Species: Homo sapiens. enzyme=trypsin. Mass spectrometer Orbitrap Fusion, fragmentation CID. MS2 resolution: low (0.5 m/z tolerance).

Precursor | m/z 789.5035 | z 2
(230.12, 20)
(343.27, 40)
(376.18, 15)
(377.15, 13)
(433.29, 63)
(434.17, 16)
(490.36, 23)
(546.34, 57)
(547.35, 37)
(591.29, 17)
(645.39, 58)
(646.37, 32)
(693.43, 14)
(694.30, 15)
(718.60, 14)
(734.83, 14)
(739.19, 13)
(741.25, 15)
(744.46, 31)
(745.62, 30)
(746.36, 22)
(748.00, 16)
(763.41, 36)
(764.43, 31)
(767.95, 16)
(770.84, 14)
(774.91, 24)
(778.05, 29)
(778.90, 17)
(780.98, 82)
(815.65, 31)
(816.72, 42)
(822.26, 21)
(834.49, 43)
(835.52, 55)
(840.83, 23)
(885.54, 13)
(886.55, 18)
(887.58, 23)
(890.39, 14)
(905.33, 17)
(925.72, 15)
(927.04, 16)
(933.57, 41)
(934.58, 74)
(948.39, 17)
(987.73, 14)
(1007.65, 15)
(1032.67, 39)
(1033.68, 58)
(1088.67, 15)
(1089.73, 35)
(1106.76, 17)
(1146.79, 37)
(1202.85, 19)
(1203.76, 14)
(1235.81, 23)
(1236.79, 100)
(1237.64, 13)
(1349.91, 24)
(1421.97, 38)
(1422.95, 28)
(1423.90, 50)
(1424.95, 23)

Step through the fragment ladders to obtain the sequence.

The precursor sits at m/z 789.5035 with charge 2+, so the neutral mass is 1576.992 Da.

y series, read from the C-terminus, starting from water plus a proton (19.018):
y1 376.18: +357.16 = K(+229.16)
y2 433.29: +57.11 = G
y3 546.34: +113.05 = L/I
y4 645.39: +99.05 = V
y5 744.46: +99.07 = V
y6 815.65: +71.19 = A
y7 886.55: +70.90 = A
y8 987.73: +101.18 = T
y9 1088.67: +100.94 = T
y10 1235.81: +147.14 = F
Delta (MH+ - last y): 342.19 = L/I with the terminal +229.16

b fragments, read from the N-terminus, starting with one proton (1.007):
b1 343.27: +342.26 = L/I with the terminal +229.16
b2 490.36: +147.09 = F
b3 591.29: +100.93 = T
b5 763.41: +172.12 = a gap that fits A + T, or D + G (order open)
b6 834.49: +71.08 = A
b7 933.57: +99.08 = V
b8 1032.67: +99.10 = V
b10 1202.85: +170.18 = a gap that fits A + V, or G + L/I (order open)
What is left from the last b ion to MH+ less water: 357.14 = K(+229.16)

Result: (+229.16)-IFTTAAVVLGK(+229.16), 1576.996 Da (calculated). Telling L from I takes more than these masses.

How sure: almost certain, 99%
Fragment annotation:
376.18 y1
433.29 y2
546.34 y3
645.39 y4
744.46 y5
815.65 y6
886.55 y7
987.73 y8
1088.67 y9
1235.81 y10
343.27 b1
490.36 b2
591.29 b3
763.41 b5
834.49 b6
933.57 b7
1032.67 b8
1202.85 b10
780.98 precursor-18^2+
434.17 y2 13C
646.37 y4 13C
1203.76 b10 13C